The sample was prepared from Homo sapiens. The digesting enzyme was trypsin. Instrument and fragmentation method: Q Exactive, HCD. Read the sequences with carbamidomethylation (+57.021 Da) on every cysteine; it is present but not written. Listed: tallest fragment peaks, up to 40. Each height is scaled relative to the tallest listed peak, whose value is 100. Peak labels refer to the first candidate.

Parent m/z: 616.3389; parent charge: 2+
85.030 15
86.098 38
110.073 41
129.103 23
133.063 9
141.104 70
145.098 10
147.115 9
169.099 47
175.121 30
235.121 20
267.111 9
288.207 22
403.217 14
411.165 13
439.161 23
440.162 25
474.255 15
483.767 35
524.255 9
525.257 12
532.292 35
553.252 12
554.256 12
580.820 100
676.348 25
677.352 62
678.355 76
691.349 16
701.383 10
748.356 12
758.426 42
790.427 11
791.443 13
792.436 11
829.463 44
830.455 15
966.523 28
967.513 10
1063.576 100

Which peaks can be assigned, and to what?
175.121 = y1 +R; 758.426 = y8; 829.463 = y9 +A; 966.523 = y10 +H; 483.767 = y10^2; 1063.576 = y11 +P; 532.292 = y11^2; 580.820 = y12^2 +P; 169.099 = b2 +AP; 403.217 = b4 +PH; 474.255 = b5 +A; 141.104 = a2; 235.121 = internal-PH; 86.098 = L/I immonium; 110.073 = H immonium

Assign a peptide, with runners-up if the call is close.
APPHAGGGIGLER, probability 0.99

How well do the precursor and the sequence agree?
The mass error is +13.2 ppm, as the calculated m/z is 616.3307.

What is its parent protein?
Aspartate--tRNA ligase, cytoplasmic (DARS1, P14868), residues 463 to 475.

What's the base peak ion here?
The peak at m/z 580.820 is y12^2: the last 12 residues (PPHAGGGIGLER), charge 2+.

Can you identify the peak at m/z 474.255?
The ion b5 gives the peak at m/z 474.255; it corresponds to the first 5 residues (APPHA), charge 1+.